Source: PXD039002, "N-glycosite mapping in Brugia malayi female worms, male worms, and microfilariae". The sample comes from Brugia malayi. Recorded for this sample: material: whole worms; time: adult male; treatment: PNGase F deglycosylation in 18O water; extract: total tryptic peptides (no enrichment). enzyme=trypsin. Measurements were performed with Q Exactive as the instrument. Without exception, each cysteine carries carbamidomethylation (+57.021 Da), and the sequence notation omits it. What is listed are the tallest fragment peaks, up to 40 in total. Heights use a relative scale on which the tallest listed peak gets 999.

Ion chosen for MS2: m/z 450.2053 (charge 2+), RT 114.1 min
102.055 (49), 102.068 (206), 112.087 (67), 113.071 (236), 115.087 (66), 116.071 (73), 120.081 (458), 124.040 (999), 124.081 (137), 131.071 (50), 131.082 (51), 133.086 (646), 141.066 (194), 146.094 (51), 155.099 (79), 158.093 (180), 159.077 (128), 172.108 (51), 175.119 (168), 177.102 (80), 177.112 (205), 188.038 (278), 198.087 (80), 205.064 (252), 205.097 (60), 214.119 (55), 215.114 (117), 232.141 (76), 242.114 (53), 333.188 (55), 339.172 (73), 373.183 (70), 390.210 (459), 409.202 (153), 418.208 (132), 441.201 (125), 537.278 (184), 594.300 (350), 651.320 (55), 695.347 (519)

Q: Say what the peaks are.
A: y7 695.347, y4 390.210, immonium F 120.081, y6 594.300, b2 205.064, b2-CH4SO 141.066, y5 537.278, y1-NH3 158.093, y1 175.119, parent-CH4SO 2+ 418.208, internal-TG 159.077, parent-H2O 2+ 441.201, y2-NH3 215.114, internal-GF-CO 177.102, y2 232.141, y7-H2O 2+ 339.172, y4-NH3 373.183, immonium R-NH3 112.087, internal-GF 205.097, y3 333.188, b3-CH4SO 242.114, internal-TG-CO 131.082

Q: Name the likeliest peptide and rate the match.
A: GM(+15.99)TGFGTGR
Assignment confidence: 0.99

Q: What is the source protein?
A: BMA-UNC-87, isoform b (Bma-unc-87, A0A5S6PJF5), residues 110 to 118.